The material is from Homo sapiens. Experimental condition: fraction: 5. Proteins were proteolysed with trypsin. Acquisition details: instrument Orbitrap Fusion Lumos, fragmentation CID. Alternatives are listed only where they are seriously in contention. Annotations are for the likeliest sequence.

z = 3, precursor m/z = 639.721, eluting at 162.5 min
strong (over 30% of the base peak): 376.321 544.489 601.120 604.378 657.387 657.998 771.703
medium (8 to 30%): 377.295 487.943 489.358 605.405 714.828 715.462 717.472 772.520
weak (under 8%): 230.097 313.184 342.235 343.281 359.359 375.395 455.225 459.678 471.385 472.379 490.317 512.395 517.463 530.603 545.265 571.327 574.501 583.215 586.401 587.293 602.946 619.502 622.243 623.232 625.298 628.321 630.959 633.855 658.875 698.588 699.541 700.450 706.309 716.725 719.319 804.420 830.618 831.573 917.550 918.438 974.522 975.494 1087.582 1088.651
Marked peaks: 489.358: y2, 604.378: y3, 717.472: y4, 804.420: b5, 974.522: b7, 1087.582: b8, 700.450: y4-NH3, 605.405: y9-NH3(2+)
Best match: [+229.1629]-TEC[+57.0215]ALLGLLLDLK[+229.1629]
Estimated confidence: firm
PTMs: a TMT 6/10/11-plex tag on the N-terminus, carbamidomethylation on C3 and a TMT 6/10/11-plex tag on K13
Bonds covered: 6 of 12
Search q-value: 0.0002
Organism: Homo sapiens
Residues the ladder does not order: T1-L5, L6-G7, L12-K13